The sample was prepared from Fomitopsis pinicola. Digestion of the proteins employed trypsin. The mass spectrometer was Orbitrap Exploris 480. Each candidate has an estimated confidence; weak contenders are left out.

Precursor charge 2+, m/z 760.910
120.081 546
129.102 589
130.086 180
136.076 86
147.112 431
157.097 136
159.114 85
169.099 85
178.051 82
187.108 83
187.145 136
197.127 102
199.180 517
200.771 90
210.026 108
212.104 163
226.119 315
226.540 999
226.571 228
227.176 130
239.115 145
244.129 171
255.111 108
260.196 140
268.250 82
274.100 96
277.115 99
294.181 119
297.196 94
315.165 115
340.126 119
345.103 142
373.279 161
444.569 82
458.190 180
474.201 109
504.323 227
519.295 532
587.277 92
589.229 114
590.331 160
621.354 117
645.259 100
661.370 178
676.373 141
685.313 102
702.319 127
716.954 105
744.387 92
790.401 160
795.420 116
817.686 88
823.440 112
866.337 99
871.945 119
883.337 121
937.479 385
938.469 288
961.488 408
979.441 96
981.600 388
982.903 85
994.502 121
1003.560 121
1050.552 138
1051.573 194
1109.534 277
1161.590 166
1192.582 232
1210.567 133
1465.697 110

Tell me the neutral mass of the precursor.
Multiplying (m/z − 1.00728) by 2 gives a neutral mass of 1519.805 Da.

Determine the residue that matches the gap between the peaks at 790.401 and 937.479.
The gap amounts to 147.078; the matching residue is phenylalanine (F) at residue mass 147.068.

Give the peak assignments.
147.112 y1
294.181 y2
519.295 y4
590.331 y5
661.370 y6
790.401 y7
937.479 y8
1050.552 y9
157.097 b2
244.129 b3
130.086 y1-NH3
1161.590 y10-NH3
226.119 b3-H2O
129.102 a2
315.165 SVQ internal
120.081 Imm-F

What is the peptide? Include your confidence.
GVSVQLFEAAPQFK
Probability correct: 99%